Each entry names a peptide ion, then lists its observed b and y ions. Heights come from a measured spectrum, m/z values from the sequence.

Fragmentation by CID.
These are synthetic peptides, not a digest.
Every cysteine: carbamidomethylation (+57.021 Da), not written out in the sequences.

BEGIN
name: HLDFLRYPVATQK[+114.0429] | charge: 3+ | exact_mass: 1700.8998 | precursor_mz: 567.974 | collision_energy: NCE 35
#m/z|rel. int.|label
251.150|30|b2
261.156|73|y1
366.177|9|b3
389.214|12|y2
391.719|12|b6(2+)
473.251|23|b7(2+)
490.262|20|y3
513.246|8|b4
521.777|16|b8(2+)
538.796|2|y8(2+)
561.299|7|y4
571.311|15|b9(2+)
595.338|2|y9(2+)
606.830|62|b10(2+)
626.330|7|b5
657.354|91|b11(2+)
660.367|5|y5
668.872|20|y10(2+)
721.383|100|b12(2+)
726.386|30|y11(2+)
757.420|8|y6
782.431|12|b6
920.484|3|y7
945.494|4|b7
1076.585|3|y8
1141.615|2|b9
1212.652|2|b10
1313.700|1|b11
END

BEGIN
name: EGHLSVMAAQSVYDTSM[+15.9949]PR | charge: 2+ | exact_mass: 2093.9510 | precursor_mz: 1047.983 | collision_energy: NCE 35
#m/z|rel. int.|label
324.130|8|b3
419.207|19|y3
437.214|13|b4
448.718|2|b9(2+)
506.239|25|y4
512.748|1|b10(2+)
524.246|13|b5
536.242|4|y9(2+)
556.264|2|b11(2+)
600.272|2|y10(2+)
605.798|44|b12(2+)
607.287|48|y5
623.315|29|b6
635.790|1|y11(2+)
687.330|3|b13(2+)
722.314|32|y6
736.829|25|y13(2+)
744.843|2|b14(2+)
754.355|42|b7
786.363|3|y14(2+)
795.367|4|b15(2+)
825.392|73|b8
885.377|100|y7
886.421|27|y16(2+)
896.429|68|b9
954.951|43|y17(2+)
983.461|40|y18(2+)
984.445|79|y8
1024.488|69|b10
1071.478|87|y9
1111.520|18|b11
1199.536|75|y10
1210.589|21|b12
1270.573|90|y11
1341.610|70|y12
1373.652|30|b13
1472.651|99|y13
1488.679|37|b14
1571.719|33|y14
1589.726|8|b15
1658.751|47|y15
1676.758|4|b16
1771.835|8|y16
1823.794|23|b17
END

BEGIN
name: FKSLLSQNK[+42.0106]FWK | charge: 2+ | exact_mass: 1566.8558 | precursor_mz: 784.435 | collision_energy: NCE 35
#m/z|rel. int.|label
276.171|13|b2
333.192|8|y2
338.705|2|b6(2+)
363.203|5|b3
476.287|7|b4
480.261|10|y3
544.809|1|b9(2+)
589.371|21|b5
618.343|1|b10(2+)
646.854|2|y10(2+)
650.366|7|y4
676.403|6|b6
711.382|18|b11(2+)
764.409|17|y5
804.461|5|b7
892.468|18|y6
918.504|4|b8
979.500|100|y7
1088.610|11|b9
1092.584|40|y8
1205.668|21|y9
1235.678|17|b10
1292.700|68|y10
1421.758|12|b11
END